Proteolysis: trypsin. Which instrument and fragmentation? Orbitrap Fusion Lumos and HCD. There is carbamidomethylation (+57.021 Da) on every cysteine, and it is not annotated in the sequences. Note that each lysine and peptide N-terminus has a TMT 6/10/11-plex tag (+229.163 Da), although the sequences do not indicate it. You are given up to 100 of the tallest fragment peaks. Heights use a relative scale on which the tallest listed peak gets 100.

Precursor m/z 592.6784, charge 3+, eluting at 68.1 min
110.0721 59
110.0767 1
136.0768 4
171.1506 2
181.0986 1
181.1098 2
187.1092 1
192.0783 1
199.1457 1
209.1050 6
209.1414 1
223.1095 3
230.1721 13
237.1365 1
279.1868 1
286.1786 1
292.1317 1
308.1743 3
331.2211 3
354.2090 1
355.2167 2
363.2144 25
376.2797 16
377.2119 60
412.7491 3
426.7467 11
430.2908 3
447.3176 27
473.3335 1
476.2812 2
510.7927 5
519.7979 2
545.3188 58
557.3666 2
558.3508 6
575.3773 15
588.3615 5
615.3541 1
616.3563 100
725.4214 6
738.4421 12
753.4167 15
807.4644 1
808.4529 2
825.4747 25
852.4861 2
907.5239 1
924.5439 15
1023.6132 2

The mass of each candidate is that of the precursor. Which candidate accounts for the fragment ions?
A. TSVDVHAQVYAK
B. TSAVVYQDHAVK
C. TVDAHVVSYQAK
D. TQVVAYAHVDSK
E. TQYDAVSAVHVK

C: TVDAHVVSYQAK. The b and y ion matches total 3 for A, 3 for B, 17 for C, 3 for D and 2 for E.

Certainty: 0.99
Ions assigned:
mz,ion
376.2797,y1
447.3176,y2
575.3773,y3
738.4421,y4
825.4747,y5
924.5439,y6
1023.6132,y7
331.2211,b1
430.2908,b2
545.3188,b3
616.3563,b4
753.4167,b5
377.2119,b5(2+)
852.4861,b6
426.7467,b6(2+)
476.2812,b7(2+)
519.7979,b8(2+)
557.3666,y3-H2O
558.3508,y3-NH3
807.4644,y5-H2O
808.4529,y5-NH3
907.5239,y6-NH3
510.7927,b8-H2O(2+)
588.3615,a4
725.4214,a5
171.1506,VV-CO internal
181.1098,AH-CO internal
187.1092,VS internal
199.1457,VV internal
209.1050,AH internal
209.1414,HV-CO internal
237.1365,HV internal
286.1786,VVS internal
292.1317,YQ internal
308.1743,AHV internal
110.0721,imm H
136.0768,imm Y
230.1721,tag ion